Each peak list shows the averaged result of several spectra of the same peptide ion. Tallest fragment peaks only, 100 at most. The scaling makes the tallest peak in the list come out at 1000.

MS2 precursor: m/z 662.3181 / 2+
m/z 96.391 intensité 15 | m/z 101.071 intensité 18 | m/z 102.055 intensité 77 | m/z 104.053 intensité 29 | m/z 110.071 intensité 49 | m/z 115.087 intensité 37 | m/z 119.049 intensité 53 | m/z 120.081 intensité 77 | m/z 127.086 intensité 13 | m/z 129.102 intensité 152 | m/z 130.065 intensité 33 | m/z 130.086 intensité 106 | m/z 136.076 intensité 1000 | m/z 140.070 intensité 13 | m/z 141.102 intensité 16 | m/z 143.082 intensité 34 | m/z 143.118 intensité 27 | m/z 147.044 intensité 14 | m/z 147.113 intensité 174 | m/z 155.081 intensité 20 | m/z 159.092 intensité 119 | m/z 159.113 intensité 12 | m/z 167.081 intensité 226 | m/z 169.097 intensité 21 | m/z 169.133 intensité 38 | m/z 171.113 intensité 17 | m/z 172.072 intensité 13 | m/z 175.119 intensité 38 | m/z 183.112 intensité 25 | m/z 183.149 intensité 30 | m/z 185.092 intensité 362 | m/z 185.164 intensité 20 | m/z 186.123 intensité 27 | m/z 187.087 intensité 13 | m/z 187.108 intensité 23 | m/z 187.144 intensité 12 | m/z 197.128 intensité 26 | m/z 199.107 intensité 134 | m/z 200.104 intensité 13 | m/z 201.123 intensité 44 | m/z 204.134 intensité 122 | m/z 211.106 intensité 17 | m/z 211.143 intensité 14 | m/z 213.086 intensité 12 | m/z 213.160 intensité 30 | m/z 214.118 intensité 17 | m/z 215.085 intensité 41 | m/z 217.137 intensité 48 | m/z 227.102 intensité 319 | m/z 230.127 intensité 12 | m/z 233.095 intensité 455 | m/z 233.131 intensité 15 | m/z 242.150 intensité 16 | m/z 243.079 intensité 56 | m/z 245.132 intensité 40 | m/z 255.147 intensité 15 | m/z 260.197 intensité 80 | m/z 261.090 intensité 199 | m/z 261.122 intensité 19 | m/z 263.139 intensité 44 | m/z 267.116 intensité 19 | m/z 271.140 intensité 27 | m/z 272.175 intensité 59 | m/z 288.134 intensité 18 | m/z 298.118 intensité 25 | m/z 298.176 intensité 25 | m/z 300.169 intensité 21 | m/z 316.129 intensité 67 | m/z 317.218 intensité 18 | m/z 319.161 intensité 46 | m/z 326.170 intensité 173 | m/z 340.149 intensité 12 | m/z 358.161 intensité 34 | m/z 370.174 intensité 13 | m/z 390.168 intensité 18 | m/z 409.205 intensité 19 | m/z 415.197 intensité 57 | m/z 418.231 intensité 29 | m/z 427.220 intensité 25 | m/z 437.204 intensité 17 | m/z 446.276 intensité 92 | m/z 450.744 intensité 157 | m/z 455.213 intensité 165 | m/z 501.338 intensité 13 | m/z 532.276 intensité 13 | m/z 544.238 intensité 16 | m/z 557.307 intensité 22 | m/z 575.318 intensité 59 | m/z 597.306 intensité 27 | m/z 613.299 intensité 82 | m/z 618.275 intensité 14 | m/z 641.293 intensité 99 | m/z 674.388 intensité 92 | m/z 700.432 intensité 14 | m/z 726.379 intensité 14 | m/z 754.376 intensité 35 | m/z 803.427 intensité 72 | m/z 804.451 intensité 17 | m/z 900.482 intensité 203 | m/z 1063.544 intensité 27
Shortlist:
1. EMYPEVEWIK: almost certain
Chemical formula: C62H90N12O18S; Intensity explained: 67%
Assignments: imm. Y = 136.08, a2 = 233.10, int. PE = 227.10, y7 = 900.48, b2 = 261.09, y1 = 147.11, int. PEV = 326.17, int. PEVE = 455.21, y7++ = 450.74, y1-H2O = 129.10, int. PE-CO = 199.11, imm. W = 159.09, y1-NH3 = 130.09, int. PEVEW = 641.29, y5 = 674.39, y3 = 446.28, y2 = 260.20, a1 = 102.06, y6 = 803.43, int. EW = 316.13, int. WI-CO = 272.18, y4 = 575.32, int. VEW = 415.20, b2-H2O = 243.08, int. PEVEWI = 754.38, int. EVE = 358.16, imm. M = 104.05, y8 = 1063.54, int. EW-H2O = 298.12, y4-H2O = 557.31, int. WI = 300.17, int. YP = 261.12, int. EW-CO = 288.13, int. YPE = 390.17, int. EVEW = 544.24, int. YP-CO = 233.13, y8++ = 532.28, int. EVE-H2O = 340.15

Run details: The material is from Escherichia coli. Acquired with HCD fragmentation.